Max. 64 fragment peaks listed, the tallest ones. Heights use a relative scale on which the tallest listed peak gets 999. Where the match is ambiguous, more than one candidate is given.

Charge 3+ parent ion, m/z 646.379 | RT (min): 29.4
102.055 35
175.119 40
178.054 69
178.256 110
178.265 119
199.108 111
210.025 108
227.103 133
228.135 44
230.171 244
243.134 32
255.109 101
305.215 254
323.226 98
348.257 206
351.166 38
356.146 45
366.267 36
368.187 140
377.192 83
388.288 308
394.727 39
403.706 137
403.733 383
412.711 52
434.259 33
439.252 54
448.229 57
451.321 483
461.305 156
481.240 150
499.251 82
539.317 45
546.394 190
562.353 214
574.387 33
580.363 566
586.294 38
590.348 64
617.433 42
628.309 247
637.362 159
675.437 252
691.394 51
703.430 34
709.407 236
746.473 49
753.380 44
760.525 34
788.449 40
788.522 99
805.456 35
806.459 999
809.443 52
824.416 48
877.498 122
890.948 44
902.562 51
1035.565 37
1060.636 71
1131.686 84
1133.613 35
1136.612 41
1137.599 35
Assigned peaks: 451.321 -> y1 | 580.363 -> y2 | 709.407 -> y3 | 806.459 -> y4 | 403.733 -> y4++ | 877.498 -> y5 | 439.252 -> y5++ | 1035.565 -> y7 | 546.394 -> b2 | 675.437 -> b3 | 788.522 -> b4 | 902.562 -> b5 | 1060.636 -> b7 | 562.353 -> y2-H2O | 691.394 -> y3-H2O | 788.449 -> y4-H2O | 394.727 -> y4-H2O++ | 760.525 -> a4 | 199.108 -> int PE-CO | 227.103 -> int PE | 228.135 -> int LN | 243.134 -> int EL | 356.146 -> int PEE | 102.055 -> imm. E | 305.215 -> tag ion
Top candidate: LK[TMTpro]ELNGTAPEEK[TMTpro] - very high
Modified residues: a TMTpro tag on K2 and a TMTpro tag on K12
Chemical formula: C73[13C]14H147N17[15N]4O27
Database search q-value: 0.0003
Protein match: Phospholipase A-2-activating protein (Plaa, P27612)
Protein positions: 555-566
Species: Mus musculus

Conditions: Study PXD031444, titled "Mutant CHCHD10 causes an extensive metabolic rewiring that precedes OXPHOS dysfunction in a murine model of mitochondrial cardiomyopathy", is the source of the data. Sampled organism(s): Mus musculus. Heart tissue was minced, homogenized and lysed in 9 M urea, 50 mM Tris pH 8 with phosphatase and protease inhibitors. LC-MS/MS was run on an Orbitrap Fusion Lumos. Sample conditions: material: heart. Proteolysis was carried out with trypsin. Instrument: Orbitrap Fusion Lumos (fragmentation by HCD).